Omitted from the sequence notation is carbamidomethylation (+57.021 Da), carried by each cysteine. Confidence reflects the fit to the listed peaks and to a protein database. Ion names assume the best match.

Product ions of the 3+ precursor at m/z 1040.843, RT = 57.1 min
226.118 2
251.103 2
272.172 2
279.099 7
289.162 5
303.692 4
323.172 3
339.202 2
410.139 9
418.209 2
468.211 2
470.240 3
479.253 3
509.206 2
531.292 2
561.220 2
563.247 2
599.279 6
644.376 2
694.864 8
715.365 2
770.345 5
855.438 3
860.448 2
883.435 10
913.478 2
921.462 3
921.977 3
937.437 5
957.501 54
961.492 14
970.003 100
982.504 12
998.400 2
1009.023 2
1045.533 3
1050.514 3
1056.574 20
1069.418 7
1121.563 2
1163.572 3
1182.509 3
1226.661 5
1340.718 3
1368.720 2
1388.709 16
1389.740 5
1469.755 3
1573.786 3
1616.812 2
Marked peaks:
m/z 970.00: y17^2
m/z 957.50: y8
m/z 1056.57: y9
m/z 961.49: y17-17^2
m/z 410.14: b3
m/z 1069.42: b9
m/z 279.10: b2
m/z 599.28: internal PPQFE
m/z 289.16: y2
m/z 1226.66: y11
m/z 479.25: y8^2
m/z 1182.51: b10
m/z 1340.72: y12
m/z 921.46: y16^2
m/z 323.17: internal PPQ
m/z 470.24: y8-18^2
m/z 1469.76: y13
m/z 1616.81: y14
m/z 509.21: b4
m/z 998.40: b8
m/z 226.12: internal PQ
m/z 251.10: a2
Shortlist:
1) DYMVSSEWALPPQFENGIVP(ox)EELLANR (confidence 0.30)
2) anything else (confidence 0.70)

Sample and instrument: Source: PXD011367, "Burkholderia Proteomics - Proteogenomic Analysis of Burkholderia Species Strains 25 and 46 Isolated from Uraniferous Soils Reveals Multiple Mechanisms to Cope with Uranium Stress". Sample species: Burkholderia sp. H5.7(2011). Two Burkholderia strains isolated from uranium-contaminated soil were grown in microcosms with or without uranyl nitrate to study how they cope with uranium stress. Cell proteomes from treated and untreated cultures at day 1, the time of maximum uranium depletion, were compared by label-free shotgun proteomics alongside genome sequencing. Sample conditions: strain: SRS-46; genome: SAMN08567954; material: cells; treatment: untreated (no uranium); dose: 0 µM uranium; time: 1 day; medium: 4 M medium with 0.04% yeast extract. Enzyme: trypsin. Instrument: Q Exactive.